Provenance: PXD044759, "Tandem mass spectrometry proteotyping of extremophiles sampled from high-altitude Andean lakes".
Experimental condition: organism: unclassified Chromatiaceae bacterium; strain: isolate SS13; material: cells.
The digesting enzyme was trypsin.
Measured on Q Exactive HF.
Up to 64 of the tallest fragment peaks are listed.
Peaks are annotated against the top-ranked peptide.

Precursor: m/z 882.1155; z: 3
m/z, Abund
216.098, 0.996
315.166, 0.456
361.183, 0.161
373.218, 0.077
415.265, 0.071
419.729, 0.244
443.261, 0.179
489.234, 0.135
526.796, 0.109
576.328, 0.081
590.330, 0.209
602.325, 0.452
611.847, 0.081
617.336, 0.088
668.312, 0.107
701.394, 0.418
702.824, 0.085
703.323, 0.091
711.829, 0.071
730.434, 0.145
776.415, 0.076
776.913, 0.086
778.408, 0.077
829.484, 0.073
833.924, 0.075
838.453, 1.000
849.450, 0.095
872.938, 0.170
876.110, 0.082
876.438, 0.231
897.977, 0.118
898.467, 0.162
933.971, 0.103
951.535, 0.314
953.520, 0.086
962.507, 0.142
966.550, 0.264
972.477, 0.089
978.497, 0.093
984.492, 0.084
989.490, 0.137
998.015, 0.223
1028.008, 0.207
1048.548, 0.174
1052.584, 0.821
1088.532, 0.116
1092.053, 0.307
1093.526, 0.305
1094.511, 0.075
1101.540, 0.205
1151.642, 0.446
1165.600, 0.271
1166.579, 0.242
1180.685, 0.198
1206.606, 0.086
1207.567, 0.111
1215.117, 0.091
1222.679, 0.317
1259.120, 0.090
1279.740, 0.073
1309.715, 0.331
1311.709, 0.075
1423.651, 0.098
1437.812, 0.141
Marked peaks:
m/z 838.453: y(7)+
m/z 216.098: internal SQ
m/z 1052.584: y(9)+
m/z 315.166: internal SQV
m/z 602.325: y(5)+
m/z 1151.642: y(10)+
m/z 701.394: y(6)+
m/z 1309.715: y(12)+
m/z 1222.679: y(11)+
m/z 951.535: y(8)+
m/z 1093.526: b(10)+
m/z 419.729: y(7)++
m/z 876.438: prec-NH3+++
m/z 590.330: b(5)+
m/z 1028.008: y(19)++
m/z 1101.540: y(20)++
m/z 443.261: b(4)+
m/z 361.183: y(3)+
m/z 1207.567: b(11)+
m/z 526.796: y(9)++
m/z 668.312: b(12)++
m/z 933.971: y(17)++
m/z 849.450: b(8)+
m/z 978.497: b(9)+
m/z 1215.117: y(22)++
m/z 703.323: b(13)-H2O++ isotope
m/z 972.477: b(18)++
m/z 776.913: y(14)++ isotope
m/z 702.824: b(13)-H2O++
m/z 984.492: y(18)++
m/z 876.110: prec-H2O+++
m/z 576.328: y(10)++
m/z 611.847: y(11)++
m/z 778.408: b(7)+
m/z 776.415: y(14)++
m/z 833.924: y(15)++
m/z 415.265: a(4)+
m/z 711.829: b(13)++
Possible identities:
1. KSQVFSTAEDNQSAVTIHVLQGER (firm)
Elemental formula: C112H182N34O40 | Bonds covered: 18 of 23 | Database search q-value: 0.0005 | Neutral mass: 2643.325 Da | Stretches of unproven order: K1-S2, Q3-V4, L20-Q21, G22-R24